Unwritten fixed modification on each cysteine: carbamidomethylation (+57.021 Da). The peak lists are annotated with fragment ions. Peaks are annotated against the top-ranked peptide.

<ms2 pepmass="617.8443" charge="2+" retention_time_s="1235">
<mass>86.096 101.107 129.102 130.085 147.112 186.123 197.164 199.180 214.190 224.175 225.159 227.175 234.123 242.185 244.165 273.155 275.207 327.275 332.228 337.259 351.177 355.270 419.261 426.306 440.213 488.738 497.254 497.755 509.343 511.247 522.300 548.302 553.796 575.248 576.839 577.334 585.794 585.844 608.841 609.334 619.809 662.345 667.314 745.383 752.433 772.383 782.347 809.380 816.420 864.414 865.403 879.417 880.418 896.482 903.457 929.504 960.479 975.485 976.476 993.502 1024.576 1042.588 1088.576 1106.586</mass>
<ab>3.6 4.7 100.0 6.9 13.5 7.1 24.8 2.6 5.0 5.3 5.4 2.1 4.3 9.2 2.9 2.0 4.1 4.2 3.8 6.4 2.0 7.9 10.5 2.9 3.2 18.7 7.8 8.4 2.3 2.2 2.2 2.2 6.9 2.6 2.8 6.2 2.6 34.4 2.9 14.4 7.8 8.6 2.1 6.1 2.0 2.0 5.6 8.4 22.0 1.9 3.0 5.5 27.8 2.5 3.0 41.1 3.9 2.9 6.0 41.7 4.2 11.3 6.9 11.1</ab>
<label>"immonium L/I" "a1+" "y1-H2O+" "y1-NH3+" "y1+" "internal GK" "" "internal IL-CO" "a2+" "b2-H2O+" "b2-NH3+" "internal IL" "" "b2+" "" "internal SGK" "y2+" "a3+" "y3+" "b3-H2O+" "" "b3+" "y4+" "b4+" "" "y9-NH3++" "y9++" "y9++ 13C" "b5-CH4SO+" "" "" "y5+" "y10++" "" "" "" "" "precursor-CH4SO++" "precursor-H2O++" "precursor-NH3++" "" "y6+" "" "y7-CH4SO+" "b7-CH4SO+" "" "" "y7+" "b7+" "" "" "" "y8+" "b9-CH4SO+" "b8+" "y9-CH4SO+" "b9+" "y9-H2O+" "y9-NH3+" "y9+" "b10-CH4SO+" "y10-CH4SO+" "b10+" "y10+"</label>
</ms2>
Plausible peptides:
1. KILAM(ox)NESGKK (prob. 99%)
Modifications: oxidation on M5 | Precursor error: -0.9 ppm | Explained intensity: 86% | Cleavages seen: 10 of 10 | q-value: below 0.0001 | From protein: Small ribosomal subunit protein uS19 (rpsS, A0A0S3UJC7) | Precursor neutral mass: 1233.674 Da | Order not shown by the fragments: none

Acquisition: The sample was prepared from Prevotella intermedia ATCC 25611 = DSM 20706. Recorded for this sample: strain: ATCC 25611. enzyme=trypsin. Acquired on Orbitrap Fusion Lumos.